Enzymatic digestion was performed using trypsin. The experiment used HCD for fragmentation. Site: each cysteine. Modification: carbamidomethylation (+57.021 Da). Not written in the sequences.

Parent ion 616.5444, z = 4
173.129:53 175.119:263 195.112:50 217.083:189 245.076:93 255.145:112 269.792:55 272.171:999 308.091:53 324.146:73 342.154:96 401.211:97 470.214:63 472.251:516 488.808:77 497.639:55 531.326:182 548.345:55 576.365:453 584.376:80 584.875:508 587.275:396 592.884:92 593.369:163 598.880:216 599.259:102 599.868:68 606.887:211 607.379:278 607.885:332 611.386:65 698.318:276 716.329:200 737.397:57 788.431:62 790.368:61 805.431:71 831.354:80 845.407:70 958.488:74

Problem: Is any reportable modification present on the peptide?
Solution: Nope.

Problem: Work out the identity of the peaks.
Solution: 175.12 y1, 272.17 y2, 401.21 y3, 472.25 y4, 587.28 y5, 716.33 y6, 831.35 y7, 342.15 b3, 470.21 b4, 599.26 b5, 698.32 b6, 845.41 b7, 958.49 b8, 255.15 y2-NH3, 324.15 b3-H2O, 217.08 internal DE-CO, 245.08 internal DE

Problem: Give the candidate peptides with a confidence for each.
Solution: GFHQEVFLGKDLGGFDEDAEPR (confidence 0.99)

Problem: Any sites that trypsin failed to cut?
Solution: 1 found, after K10.

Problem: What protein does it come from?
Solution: 45 kDa calcium-binding protein (SDF4, Q9BRK5), residues 76 to 97.

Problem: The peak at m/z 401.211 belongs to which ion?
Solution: It is y3 at m/z 401.211: the last 3 residues (EPR), charge 1+.